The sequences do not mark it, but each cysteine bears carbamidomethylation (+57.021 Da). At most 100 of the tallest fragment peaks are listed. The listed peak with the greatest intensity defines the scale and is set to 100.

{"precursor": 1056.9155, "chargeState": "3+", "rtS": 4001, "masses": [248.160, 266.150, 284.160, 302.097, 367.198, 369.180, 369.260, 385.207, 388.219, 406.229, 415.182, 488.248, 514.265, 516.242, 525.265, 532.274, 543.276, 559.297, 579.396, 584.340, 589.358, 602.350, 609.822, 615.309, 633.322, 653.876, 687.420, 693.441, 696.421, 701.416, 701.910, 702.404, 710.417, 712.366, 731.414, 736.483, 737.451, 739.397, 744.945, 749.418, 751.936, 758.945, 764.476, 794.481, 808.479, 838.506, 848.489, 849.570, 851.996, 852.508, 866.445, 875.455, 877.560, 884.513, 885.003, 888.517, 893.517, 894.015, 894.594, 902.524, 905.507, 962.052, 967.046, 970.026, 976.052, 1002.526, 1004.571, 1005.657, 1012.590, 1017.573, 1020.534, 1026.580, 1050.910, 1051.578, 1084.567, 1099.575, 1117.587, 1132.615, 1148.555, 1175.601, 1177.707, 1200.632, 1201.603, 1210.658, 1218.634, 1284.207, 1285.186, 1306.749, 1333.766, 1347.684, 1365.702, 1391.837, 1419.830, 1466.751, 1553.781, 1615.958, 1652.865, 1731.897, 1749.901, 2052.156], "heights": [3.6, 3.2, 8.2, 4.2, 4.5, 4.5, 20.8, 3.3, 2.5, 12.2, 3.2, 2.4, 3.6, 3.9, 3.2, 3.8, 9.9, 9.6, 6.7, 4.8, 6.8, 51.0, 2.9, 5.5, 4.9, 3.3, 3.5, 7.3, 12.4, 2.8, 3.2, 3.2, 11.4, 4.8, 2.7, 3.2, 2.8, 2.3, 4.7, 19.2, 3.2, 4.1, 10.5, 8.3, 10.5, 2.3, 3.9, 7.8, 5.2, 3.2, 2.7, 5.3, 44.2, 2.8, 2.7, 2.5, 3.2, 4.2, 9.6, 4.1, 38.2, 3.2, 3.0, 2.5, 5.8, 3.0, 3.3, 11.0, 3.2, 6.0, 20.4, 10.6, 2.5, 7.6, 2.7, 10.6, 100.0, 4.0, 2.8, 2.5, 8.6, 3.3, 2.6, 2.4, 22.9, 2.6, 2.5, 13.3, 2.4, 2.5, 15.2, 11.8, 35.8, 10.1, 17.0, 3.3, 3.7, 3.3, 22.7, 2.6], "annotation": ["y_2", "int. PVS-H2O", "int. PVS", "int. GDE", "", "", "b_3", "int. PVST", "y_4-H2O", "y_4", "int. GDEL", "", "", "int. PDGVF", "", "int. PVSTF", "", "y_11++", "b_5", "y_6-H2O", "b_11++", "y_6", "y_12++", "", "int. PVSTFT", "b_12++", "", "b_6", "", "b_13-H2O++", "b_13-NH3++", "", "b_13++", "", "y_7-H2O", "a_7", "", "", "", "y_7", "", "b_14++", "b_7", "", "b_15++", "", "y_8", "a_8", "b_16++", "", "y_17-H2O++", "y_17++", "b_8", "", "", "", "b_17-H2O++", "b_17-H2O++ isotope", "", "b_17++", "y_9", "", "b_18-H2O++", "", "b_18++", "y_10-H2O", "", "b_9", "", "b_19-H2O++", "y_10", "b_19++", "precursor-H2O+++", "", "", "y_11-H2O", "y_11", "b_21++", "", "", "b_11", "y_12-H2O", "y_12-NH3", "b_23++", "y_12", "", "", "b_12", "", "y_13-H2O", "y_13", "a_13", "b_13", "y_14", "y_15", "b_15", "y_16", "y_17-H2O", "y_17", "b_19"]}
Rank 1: VLRPINALKGDELPVSTFTPDGVFPVGTTK
P(correct): 99%
Mass error: +0.5 ppm
Source protein: Pyruvate:ferredoxin oxidoreductase (Moth_0064, Q2RMD6)
Protein positions: 639-668
Organism: Moorella thermoacetica
Observed mass: 3167.725 Da

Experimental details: Sample species: Moorella thermoacetica ATCC 39073. Conditions of this sample: strain: ATCC 39073; material: spores; treatment: sporulation at 55 °C; medium: meat liver agar; extract: total spore protein extract. Cleaved with trypsin. The peptide ions were fragmented by HCD; the mass spectrometer was Exactive Plus.